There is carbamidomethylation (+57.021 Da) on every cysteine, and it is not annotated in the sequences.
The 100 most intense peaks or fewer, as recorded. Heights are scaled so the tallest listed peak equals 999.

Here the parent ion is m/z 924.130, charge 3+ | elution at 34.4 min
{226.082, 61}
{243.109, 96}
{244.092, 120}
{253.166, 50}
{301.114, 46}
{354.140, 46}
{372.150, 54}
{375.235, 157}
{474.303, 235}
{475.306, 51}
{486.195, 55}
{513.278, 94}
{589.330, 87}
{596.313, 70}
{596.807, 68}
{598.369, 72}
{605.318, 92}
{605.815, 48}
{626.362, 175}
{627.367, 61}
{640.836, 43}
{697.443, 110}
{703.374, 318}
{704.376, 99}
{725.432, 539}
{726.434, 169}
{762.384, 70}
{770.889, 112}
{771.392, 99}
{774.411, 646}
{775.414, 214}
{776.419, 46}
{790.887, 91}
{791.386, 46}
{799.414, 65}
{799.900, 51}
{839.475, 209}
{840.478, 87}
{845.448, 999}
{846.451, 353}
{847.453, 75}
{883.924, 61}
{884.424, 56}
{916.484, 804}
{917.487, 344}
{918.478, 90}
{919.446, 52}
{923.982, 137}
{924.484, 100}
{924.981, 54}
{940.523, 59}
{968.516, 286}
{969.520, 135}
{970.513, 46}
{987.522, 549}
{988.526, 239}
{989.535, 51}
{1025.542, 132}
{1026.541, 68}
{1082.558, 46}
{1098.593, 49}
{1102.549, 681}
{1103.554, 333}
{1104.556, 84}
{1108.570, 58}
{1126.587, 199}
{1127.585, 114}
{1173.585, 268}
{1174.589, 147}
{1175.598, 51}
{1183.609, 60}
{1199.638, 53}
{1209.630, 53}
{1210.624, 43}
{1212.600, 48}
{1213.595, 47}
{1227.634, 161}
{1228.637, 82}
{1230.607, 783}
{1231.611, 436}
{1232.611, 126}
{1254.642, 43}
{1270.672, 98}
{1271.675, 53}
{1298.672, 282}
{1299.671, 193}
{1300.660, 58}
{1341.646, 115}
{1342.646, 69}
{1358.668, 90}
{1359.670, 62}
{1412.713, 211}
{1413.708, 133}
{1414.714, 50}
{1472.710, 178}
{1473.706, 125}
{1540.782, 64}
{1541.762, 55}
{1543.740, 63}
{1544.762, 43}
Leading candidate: LRDQLVNEGTTANQGADAAAANDVTVR - secure
Mods: none; Bonds covered: 21 of 26; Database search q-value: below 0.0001; Protein match: Polysaccharide chain length determinant N-terminal domain-containing protein (FRAAL6249, Q0RCF3); Position in protein: 165-191; Residues the ladder does not order: L1-Q4, T25-R27
Annotation: 243.109 (NQ internal) | 244.092 (DQ internal) | 253.166 (b2-NH3+) | 301.114 (NEG internal) | 372.150 (QGAD internal) | 375.235 (y3+) | 474.303 (y4+) | 475.306 (y4+ M+1) | 513.278 (b4+) | 589.330 (y5+) | 598.369 (a5+) | 605.318 (b11-H2O++) | 605.815 (b11-H2O++ M+1) | 626.362 (b5+) | 627.367 (b5+ M+1) | 640.836 (b12-H2O++) | 703.374 (y6+) | 704.376 (y6+ M+1) | 725.432 (b6+) | 726.434 (b6+ M+1) | 762.384 (b14-NH3++) | 770.889 (b14++) | 771.392 (b14++ M+1) | 774.411 (y7+) | 775.414 (y7+ M+1) | 776.419 (y7+ M+2) | 790.887 (b15-NH3++) | 791.386 (b15-NH3++ M+1) | 839.475 (b7+) | 840.478 (b7+ M+1) | 845.448 (y8+) | 846.451 (y8+ M+1) | 847.453 (y8+ M+2) | 883.924 (b17-NH3++) | 884.424 (b17-NH3++ M+1) | 916.484 (y9+) | 917.487 (y9+ M+1) | 919.446 (b18-NH3++) | 940.523 (a8+) | 968.516 (b8+) | 969.520 (b8+ M+1) | 987.522 (y10+) | 988.526 (y10+ M+1) | 989.535 (y10+ M+2) | 1025.542 (b9+) | 1026.541 (b9+ M+1) | 1098.593 (a10+) | 1102.549 (y11+) | 1103.554 (y11+ M+1) | 1104.556 (y11+ M+2) | 1108.570 (b10-H2O+) | 1126.587 (b10+) | 1127.585 (b10+ M+1) | 1173.585 (y12+) | 1174.589 (y12+ M+1) | 1175.598 (y12+ M+2) | 1199.638 (a11+) | 1209.630 (b11-H2O+) | 1210.624 (b11-H2O+ M+1) | 1212.600 (y13-H2O+) | 1213.595 (y13-H2O+ M+1) | 1227.634 (b11+) | 1228.637 (b11+ M+1) | 1230.607 (y13+) | 1231.611 (y13+ M+1) | 1232.611 (y13+ M+2) | 1270.672 (a12+) | 1271.675 (a12+ M+1) | 1298.672 (b12+) | 1299.671 (b12+ M+1) | 1341.646 (y14-NH3+) | 1342.646 (y14-NH3+ M+1) | 1358.668 (y14+) | 1359.670 (y14+ M+1) | 1412.713 (b13+) | 1413.708 (b13+ M+1) | 1414.714 (b13+ M+2) | 1472.710 (y15+) | 1473.706 (y15+ M+1) | 1540.782 (b14+) | 1543.740 (y16+)

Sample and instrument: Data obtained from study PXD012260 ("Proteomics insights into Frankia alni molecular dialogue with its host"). Organism(s): Frankia alni ACN14a. Protease used: trypsin. Acquisition instrument: Q Exactive.